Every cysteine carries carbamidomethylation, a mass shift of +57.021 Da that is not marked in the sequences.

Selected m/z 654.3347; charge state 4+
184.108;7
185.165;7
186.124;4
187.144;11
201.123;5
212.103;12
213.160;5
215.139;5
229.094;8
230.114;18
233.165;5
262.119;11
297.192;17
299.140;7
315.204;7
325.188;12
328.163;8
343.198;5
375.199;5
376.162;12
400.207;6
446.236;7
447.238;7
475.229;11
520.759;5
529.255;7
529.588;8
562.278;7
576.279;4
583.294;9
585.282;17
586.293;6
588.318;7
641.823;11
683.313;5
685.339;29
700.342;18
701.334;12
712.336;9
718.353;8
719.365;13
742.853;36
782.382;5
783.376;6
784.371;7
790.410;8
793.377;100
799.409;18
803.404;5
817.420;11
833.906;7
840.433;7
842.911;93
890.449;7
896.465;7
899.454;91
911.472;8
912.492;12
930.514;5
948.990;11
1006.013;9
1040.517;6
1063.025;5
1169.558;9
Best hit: AGTIFNNVLVTDSIEEAKEHAAER
Reliability: 99%
Modified residues: none
Molecular formula: C112H180N32O40
Mass error: +2.4 ppm
Explained intensity: 88%
Backbone bonds with an ion: 19 of 23
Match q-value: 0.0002
Protein match: Calreticulin (WBGene00283483, A0A4X3PVM4)
Protein positions: 305-328
Measured neutral mass: 2613.310 Da
Ion assignments:
  375.199 y(3)
  446.236 y(4)
  583.294 y(5)
  712.336 y(6)
  840.433 y(7)
  911.472 y(8)
  1040.517 y(9)
  520.759 y(9)^2+
  1169.558 y(10)
  585.282 y(10)^2+
  641.823 y(11)^2+
  685.339 y(12)^2+
  742.853 y(13)^2+
  793.377 y(14)^2+
  529.255 y(14)^3+
  842.911 y(15)^2+
  562.278 y(15)^3+
  899.454 y(16)^2+
  948.990 y(17)^2+
  1006.013 y(18)^2+
  1063.025 y(19)^2+
  230.114 b(3)
  343.198 b(4)
  718.353 b(7)
  817.420 b(8)
  930.514 b(9)
  447.238 y(8)-H2O^2+
  576.279 y(10)-H2O^2+
  784.371 y(14)-H2O^2+
  833.906 y(15)-H2O^2+
  890.449 y(16)-H2O^2+
  212.103 b(3)-H2O
  325.188 b(4)-H2O
  586.293 b(6)-H2O
  700.342 b(7)-H2O
  701.334 b(7)-NH3
  799.409 b(8)-H2O
  912.492 b(9)-H2O
  315.204 a(4)
  185.165 internal VL-CO
  187.144 internal TI-CO
  201.123 internal VT
  213.160 internal VL
  215.139 internal TI
  229.094 internal NN
  262.119 internal FN
  328.163 internal NNV
  376.162 internal FNN
  475.229 internal FNNV
  529.588 y(14)^3+ isotope

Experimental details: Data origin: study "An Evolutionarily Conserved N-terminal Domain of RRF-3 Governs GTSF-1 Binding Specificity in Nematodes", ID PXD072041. Organisms in this study: Caenorhabditis briggsae and Pristionchus pacificus. Recorded for this sample: material: whole animals (gravid adults); genotype: wild type; treatment: IgG control (rabbit IgG); time: adult; extract: immunoprecipitation. Peptides were produced with trypsin as the protease. Run on Q Exactive Plus, fragmented with HCD.